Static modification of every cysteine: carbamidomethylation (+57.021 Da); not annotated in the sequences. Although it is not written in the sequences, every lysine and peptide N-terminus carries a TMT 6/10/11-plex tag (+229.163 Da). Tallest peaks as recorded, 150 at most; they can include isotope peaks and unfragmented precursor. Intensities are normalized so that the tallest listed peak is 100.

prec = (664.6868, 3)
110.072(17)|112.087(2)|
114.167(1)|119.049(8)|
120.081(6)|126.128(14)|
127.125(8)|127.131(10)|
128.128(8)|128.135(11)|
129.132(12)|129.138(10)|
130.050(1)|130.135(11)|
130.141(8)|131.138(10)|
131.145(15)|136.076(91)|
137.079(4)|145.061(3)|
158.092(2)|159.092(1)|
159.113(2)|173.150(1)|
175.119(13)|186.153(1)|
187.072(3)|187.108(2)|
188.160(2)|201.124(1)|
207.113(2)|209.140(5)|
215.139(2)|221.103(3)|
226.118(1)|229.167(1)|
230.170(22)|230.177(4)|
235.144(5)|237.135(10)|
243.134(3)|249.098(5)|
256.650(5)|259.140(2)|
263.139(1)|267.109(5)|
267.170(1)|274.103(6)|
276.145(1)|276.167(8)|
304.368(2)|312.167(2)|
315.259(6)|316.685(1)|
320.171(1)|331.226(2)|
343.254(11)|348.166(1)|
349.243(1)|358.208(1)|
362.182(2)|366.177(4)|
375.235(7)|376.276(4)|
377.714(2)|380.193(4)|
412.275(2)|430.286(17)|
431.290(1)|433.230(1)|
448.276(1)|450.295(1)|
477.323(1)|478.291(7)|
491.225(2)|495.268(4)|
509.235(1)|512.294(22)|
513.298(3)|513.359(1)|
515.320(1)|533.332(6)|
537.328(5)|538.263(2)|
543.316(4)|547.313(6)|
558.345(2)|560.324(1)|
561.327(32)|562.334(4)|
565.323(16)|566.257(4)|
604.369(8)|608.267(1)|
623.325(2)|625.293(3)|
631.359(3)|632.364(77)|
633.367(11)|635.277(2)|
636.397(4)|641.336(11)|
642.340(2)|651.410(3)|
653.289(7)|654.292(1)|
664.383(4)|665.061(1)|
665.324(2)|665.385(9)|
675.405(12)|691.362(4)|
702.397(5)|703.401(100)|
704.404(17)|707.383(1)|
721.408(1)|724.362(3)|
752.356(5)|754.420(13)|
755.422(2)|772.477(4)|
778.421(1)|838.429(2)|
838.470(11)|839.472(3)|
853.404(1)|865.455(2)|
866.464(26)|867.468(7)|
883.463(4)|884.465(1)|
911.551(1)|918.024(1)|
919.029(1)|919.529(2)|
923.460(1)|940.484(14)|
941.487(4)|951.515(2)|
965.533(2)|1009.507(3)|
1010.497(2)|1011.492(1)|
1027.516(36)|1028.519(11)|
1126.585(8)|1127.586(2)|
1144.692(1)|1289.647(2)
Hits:
- ISMAAYVSGELEHVTR (prob. 0.99)
Mods: only the fixed ones; Molecular formula: C84[13C]4H143N22[15N]O27S; Theoretical neutral mass: 1991.0349 Da; Backbone bonds with an ion: 15 of 15; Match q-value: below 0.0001; Protein's organism: Homo sapiens
Peak annotations:
175.119 y1+
276.167 y2+
375.235 y3+
512.294 y4+
256.650 y4++
641.336 y5+
754.420 y6+
377.714 y6++
883.463 y7+
940.484 y8+
1027.516 y9+
1126.585 y10+
1289.647 y11+
343.254 b1+
430.286 b2+
561.327 b3+
632.364 b4+
703.401 b5+
866.464 b6+
965.533 b7+
158.092 y1-NH3+
259.140 y2-NH3+
358.208 y3-NH3+
495.268 y4-NH3+
623.325 y5-H2O+
312.167 y5-H2O++
865.455 y7-H2O+
433.230 y7-H2O++
923.460 y8-NH3+
1009.507 y9-H2O+
1010.497 y9-NH3+
412.275 b2-H2O+
543.316 b3-H2O+
315.259 a1+
533.332 a3+
604.369 a4+
675.405 a5+
838.470 a6+
145.061 SG internal
159.113 VS-CO internal
187.072 GE internal
187.108 VS internal
201.124 VT internal
209.140 HV-CO internal
215.139 EL-CO internal
235.144 YV-CO internal
237.135 HV internal
243.134 EL internal
249.098 EH-H2O internal
263.139 YV internal
267.109 EH internal
274.103 SGE internal
348.166 EHV-H2O internal
362.182 LEH-H2O internal
366.177 EHV internal
380.193 LEH internal
509.235 ELEH internal
110.072 imm H
112.087 imm R-NH3
136.076 imm Y
230.170 whole tag
126.128 reporter
127.125 reporter
127.131 reporter
128.128 reporter
128.135 reporter
129.132 reporter
129.138 reporter
130.135 reporter
130.141 reporter
131.138 reporter
131.145 reporter
137.079 imm Y iso1
431.290 b2+ iso1
513.298 y4+ iso1
562.334 b3+ iso1
633.367 b4+ iso1
642.340 y5+ iso1
704.404 b5+ iso1
755.422 y6+ iso1
839.472 a6+ iso1
867.468 b6+ iso1
884.465 y7+ iso1
941.487 y8+ iso1
1011.492 y9-NH3+ iso1
1028.519 y9+ iso1
1127.586 y10+ iso1
Probably co-isolated: FAQDFLIRPIGEK, charge 3, m/z 664.73; its peaks: y1+ 376.276, b2+ 448.276, b4+ 691.362, y5+ 772.477, b5+ 838.429, b6+ 951.515

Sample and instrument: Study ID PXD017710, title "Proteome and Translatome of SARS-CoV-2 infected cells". The sample analysed here came from Homo sapiens. Sample conditions: run type: fraction series; material: cells; fraction: 7. Proteins were subjected to digestion with trypsin. Fragmentation by HCD; spectra measured on Q Exactive HF.